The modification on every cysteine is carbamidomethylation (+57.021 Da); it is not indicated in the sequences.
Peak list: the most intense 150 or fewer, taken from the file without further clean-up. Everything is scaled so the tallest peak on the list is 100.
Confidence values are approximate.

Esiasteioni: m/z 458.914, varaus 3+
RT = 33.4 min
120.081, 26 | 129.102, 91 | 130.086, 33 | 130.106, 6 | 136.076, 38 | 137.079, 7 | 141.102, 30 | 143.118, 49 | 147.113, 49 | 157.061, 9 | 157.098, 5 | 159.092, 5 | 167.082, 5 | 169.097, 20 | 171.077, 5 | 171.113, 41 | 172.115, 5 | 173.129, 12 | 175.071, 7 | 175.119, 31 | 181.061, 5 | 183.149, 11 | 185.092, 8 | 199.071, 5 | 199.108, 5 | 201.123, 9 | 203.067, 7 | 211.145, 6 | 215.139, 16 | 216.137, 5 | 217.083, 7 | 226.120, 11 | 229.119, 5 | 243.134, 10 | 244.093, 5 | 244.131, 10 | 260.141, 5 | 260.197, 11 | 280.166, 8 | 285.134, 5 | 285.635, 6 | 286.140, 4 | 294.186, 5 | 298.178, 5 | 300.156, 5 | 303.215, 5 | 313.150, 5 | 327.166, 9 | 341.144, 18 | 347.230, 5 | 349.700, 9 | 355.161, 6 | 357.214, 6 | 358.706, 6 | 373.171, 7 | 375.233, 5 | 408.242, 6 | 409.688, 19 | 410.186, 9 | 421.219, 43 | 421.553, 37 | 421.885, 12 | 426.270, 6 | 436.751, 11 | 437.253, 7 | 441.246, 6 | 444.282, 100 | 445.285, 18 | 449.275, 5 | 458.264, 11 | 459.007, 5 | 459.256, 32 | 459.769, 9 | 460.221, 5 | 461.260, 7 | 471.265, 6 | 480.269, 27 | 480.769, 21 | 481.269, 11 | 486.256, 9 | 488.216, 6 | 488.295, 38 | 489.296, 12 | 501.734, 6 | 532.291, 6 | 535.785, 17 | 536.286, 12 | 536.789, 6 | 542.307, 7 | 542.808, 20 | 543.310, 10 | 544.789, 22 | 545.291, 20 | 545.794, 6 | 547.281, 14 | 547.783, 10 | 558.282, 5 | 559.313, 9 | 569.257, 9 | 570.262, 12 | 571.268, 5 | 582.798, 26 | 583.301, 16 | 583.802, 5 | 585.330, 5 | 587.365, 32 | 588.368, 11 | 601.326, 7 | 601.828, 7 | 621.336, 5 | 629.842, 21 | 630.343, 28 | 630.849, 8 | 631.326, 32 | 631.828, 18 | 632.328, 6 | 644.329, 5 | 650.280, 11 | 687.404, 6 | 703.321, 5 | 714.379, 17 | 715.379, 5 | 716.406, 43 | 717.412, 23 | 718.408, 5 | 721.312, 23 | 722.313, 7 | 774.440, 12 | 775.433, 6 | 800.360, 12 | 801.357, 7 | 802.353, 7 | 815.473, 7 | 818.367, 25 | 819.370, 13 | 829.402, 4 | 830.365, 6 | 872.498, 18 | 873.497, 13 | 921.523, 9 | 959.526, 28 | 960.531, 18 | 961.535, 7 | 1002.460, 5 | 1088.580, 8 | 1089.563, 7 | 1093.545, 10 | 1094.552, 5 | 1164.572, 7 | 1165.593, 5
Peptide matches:
* IPAGDFSKDPSIK - 99%
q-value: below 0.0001 | Source protein: Complement component c3-1 (C3, F8R8R0) | Protein positions: 92-104 | Residues whose order the peaks leave open: G4-D5
What each peak is: immonium F = 120.081, y1-H2O = 129.102, y1-NH3 = 130.086, y1-H2O isotope = 130.106, y1 = 147.113, a2 = 183.149, b2 = 211.145, PAG internal = 226.120, AGD internal = 244.093, y2 = 260.197, PSI-H2O internal = 280.166, PSI internal = 298.178, PAGD internal = 341.144, y3 = 347.230, y12+++ = 421.219, y12+++ isotope = 421.553, y12+++ 2nd isotope = 421.885, y4-H2O = 426.270, y4 = 444.282, y4 isotope = 445.285, y8++ = 461.260, PAGDF internal = 488.216, y10++ = 547.281, y10++ isotope = 547.783, b11++ = 558.282, y5 = 559.313, y11++ = 582.798, y11++ isotope = 583.301, y11++ 2nd isotope = 583.802, y12++ = 631.326, y12++ isotope = 631.828, y12++ 2nd isotope = 632.328, y6 = 687.404, y7 = 774.440, y10 = 1093.545, y10 isotope = 1094.552
Likely co-fragmented peptide: LGLESGVEVGQKR (3+), giving b2 = 171.113, y1 = 175.119, y2 = 303.215, y4 = 488.295, y5 = 587.365, y6 = 716.406, y7 = 815.473, y8 = 872.498, y9 = 959.526

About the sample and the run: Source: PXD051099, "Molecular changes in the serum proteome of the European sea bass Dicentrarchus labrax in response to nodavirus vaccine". organism=Dicentrarchus labrax. Proteolytic enzyme: trypsin. Spectra were acquired on Orbitrap Exploris 480.